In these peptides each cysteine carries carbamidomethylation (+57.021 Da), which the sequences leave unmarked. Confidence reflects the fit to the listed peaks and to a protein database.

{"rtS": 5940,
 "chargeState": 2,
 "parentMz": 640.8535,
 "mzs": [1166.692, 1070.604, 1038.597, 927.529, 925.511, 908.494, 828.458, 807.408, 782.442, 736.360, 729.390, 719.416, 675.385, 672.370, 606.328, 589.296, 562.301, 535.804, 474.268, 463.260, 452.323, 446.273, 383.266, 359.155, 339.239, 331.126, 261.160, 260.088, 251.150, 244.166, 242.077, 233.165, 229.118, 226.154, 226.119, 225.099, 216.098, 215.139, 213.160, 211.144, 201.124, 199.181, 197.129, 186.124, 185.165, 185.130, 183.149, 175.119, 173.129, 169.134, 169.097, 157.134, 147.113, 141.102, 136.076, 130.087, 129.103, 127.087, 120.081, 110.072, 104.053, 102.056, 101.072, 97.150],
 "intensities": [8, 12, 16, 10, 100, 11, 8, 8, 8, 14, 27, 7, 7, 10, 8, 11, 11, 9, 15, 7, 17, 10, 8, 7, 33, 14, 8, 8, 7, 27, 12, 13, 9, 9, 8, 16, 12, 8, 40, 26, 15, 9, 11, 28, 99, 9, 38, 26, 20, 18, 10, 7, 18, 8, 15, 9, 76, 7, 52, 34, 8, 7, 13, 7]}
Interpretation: (pyro)-QIISHLFSQPK [0.90]
Modifications: cyclisation to pyroglutamate on the N-terminus | Formula: C60H93N15O16 | Precursor mass error: -0.0 ppm | Explained intensity: 26% | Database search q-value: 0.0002 | Organism: Mus musculus | Order not shown by the fragments: Q1-H5, F7-Q9
Assignments: 101.072 -> Q immonium, 110.072 -> H immonium, 120.081 -> F immonium, 129.103 -> y1-H2O+, 130.087 -> y1-NH3+, 147.113 -> y1+, 197.129 -> a2+, 226.154 -> y2-H2O+, 244.166 -> y2+, 562.301 -> b5+, 589.296 -> y5-NH3+, 606.328 -> y5+, 675.385 -> b6+, 719.416 -> y6+
Apparently also in the isolation window: KDDPLTNLNTAFDVAER [z=3] - 175.119 -> y1+, 359.155 -> b3+, 474.268 -> y4+, 736.360 -> y6+, 807.408 -> y7+

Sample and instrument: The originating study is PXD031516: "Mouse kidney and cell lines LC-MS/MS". The origin of the sample is Mus musculus. Experimental condition: genotype: wild type. Digestion of the proteins employed trypsin. Dissociation method: HCD.